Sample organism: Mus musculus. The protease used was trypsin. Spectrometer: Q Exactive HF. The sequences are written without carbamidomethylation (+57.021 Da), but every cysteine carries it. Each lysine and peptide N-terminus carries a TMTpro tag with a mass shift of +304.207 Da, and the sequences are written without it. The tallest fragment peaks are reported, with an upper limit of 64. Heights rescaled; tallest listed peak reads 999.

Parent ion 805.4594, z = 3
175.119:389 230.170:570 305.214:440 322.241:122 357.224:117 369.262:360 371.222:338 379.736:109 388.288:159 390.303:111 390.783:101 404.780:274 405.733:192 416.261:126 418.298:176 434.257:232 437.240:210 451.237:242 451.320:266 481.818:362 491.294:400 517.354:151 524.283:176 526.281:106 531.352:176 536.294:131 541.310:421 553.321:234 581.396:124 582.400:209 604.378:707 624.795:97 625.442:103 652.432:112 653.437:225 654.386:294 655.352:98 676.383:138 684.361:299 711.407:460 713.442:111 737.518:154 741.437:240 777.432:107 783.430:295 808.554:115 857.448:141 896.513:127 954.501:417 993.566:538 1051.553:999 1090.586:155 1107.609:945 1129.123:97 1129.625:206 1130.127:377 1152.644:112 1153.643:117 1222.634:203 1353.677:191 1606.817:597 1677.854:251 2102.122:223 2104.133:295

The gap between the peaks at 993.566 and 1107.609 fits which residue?
Difference 114.043, in line with asparagine (N) (residue mass 114.043).

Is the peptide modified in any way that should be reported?
None.

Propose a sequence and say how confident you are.
KAPGVMDNPLVMHQLR
How sure: 99%

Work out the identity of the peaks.
mz,ion
1107.609,y9+
1606.817,y14+
993.566,y8+
711.407,b8++
305.214,tag ion
175.119,y1+
481.818,b4++
369.262,b1++
684.361,y5+
783.430,y6+
654.386,b7++
404.780,b2++
1677.854,y15+
553.321,y4+
1222.634,y10+
1353.677,y11+
531.352,b5++
1090.586,y9-NH3+
737.518,b1+
536.294,y4-NH3+
896.513,y7+
416.261,y3+
808.554,b2+